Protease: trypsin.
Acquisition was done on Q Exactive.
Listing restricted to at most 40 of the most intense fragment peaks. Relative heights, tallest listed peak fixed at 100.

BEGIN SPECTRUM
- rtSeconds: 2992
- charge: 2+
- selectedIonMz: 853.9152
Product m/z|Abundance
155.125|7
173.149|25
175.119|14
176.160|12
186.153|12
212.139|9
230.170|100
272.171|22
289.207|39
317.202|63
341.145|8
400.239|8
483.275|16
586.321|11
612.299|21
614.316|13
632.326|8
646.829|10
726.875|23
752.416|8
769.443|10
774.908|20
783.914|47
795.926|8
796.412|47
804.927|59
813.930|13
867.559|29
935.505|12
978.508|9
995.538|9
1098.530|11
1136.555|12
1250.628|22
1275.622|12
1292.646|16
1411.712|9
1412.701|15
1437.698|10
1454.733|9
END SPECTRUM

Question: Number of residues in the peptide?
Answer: Length: 12 residues.

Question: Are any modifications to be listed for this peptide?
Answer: The answer is yes: a TMT 6/10/11-plex tag on the N-terminus and phosphorylation on S3.

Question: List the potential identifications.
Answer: {"(tmt)-SPS(ph)MPENLNRPR": 0.99}

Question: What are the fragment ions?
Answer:
y1: 175.119
y2: 272.171
y6: 769.443
y8: 995.538
b1: 317.202
y6-NH3: 752.416
y8-NH3: 978.508
y11-H3PO4: 1292.646
y11-H3PO4++: 646.829
b3-H3PO4: 483.275
b4-H3PO4: 614.316
a1: 289.207
prec-H3PO4++: 804.927
int PEN: 341.145
whole tag: 230.170

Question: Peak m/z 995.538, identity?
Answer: Peak at m/z 995.538, assigned y8: the last 8 residues (PENLNRPR), charge 1+.